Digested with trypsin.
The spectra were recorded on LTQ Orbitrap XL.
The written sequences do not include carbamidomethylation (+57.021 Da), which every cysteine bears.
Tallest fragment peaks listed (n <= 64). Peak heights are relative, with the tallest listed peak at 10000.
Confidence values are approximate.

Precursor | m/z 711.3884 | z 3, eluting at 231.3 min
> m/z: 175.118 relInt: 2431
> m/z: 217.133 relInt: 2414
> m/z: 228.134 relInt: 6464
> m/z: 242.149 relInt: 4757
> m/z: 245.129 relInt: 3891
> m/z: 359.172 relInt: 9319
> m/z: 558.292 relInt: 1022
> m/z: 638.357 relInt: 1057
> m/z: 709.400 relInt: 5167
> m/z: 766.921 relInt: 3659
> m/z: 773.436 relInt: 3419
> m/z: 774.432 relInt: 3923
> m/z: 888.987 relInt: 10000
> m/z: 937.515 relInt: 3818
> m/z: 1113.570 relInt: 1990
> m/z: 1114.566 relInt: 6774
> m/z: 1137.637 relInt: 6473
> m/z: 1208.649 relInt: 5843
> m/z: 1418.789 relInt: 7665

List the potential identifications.
GALNPFNPLASLDIATSFKR
Chance of being right: 0.99

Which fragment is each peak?
175.118 y1, 638.357 y5, 709.400 y6, 937.515 y8, 1137.637 y10, 1208.649 y11, 1418.789 y13, 766.921 y14++, 888.987 y16++, 242.149 b3, 217.133 y3-NH3++, 228.134 int(LN), 245.129 int(PF), 359.172 int(NPF)

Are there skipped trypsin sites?
1 missed, following K19.

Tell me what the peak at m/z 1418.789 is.
The ion at m/z 1418.789 is y13, corresponding to the last 13 residues (PLASLDIATSFKR), charge 1+.

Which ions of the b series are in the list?
b3.

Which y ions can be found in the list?
y1, y5, y6, y8, y10, y11, y13, y14 and y16.